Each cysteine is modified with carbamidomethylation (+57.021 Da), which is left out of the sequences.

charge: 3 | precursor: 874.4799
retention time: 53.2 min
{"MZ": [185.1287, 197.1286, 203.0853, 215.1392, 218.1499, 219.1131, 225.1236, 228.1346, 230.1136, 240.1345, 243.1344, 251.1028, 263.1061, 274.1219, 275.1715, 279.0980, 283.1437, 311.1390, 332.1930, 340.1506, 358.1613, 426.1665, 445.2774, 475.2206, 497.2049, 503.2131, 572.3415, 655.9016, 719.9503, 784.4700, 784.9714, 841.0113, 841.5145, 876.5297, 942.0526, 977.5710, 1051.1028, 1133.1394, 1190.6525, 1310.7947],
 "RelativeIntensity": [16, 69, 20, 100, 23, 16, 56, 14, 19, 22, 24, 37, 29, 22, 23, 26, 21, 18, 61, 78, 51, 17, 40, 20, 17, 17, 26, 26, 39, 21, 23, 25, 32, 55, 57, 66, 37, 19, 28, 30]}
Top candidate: ELDYFAMALEKPARPFLAILGGAK
Assignment confidence: confident, 99%
Other candidates: n/a
Modified residues: none
Chemical formula: C123H193N29O32S
Monoisotopic mass: 2620.4087 Da
Matched intensity: 83%
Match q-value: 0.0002
Explained peaks: 218.1499 [y2] | 275.1715 [y3] | 332.1930 [y4] | 445.2774 [y5] | 1310.7947 [y13] | 655.9016 [y13++] | 719.9503 [y14++] | 784.4700 [y15++] | 841.0113 [y16++] | 876.5297 [y17++] | 942.0526 [y18++] | 977.5710 [y19++] | 1051.1028 [y20++] | 243.1344 [b2] | 358.1613 [b3] | 225.1236 [b2-H2O] | 340.1506 [b3-H2O] | 503.2131 [b4-H2O] | 215.1392 [a2] | 185.1287 [internal-AL] | 203.0853 [internal-AM] | 219.1131 [internal-FA] | 228.1346 [internal-LGG] | 251.1028 [internal-DY-CO] | 274.1219 [internal-AMA] | 279.0980 [internal-DY] | 283.1437 [internal-YF-CO] | 311.1390 [internal-YF] | 426.1665 [internal-DYF] | 497.2049 [internal-DYFA] | 784.9714 [y15++ isotope] | 841.5145 [y16++ isotope]

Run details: For digestion, trypsin was used. Acquisition details: instrument Q Exactive, fragmentation HCD.